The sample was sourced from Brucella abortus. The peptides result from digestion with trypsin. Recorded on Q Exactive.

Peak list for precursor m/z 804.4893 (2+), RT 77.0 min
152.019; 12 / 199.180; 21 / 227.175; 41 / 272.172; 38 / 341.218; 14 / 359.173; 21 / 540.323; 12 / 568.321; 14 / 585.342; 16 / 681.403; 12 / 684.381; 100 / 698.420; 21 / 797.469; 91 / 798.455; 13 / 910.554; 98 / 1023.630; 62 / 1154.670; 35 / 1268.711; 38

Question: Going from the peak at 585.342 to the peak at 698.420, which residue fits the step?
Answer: The distance between the peaks is 113.078, which fits the residue mass of leucine or isoleucine (L/I), 113.084.

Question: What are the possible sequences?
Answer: LLLNMLLIGNGAIPR
Confidence: 0.99

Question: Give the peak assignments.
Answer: 199.18 (a2), 227.18 (b2), 272.17 (y2), 341.22 (int. LLN), 359.17 (int. LNM), 568.32 (b5-NH3), 585.34 (b5), 681.40 (b6-NH3), 684.38 (y7), 698.42 (b6), 797.47 (y8), 910.55 (y9), 1023.63 (y10), 1154.67 (y11), 1268.71 (y12)

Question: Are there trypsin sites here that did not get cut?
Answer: No, none.

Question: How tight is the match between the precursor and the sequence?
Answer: Against the calculated m/z of 804.4869, the error is +3.0 ppm.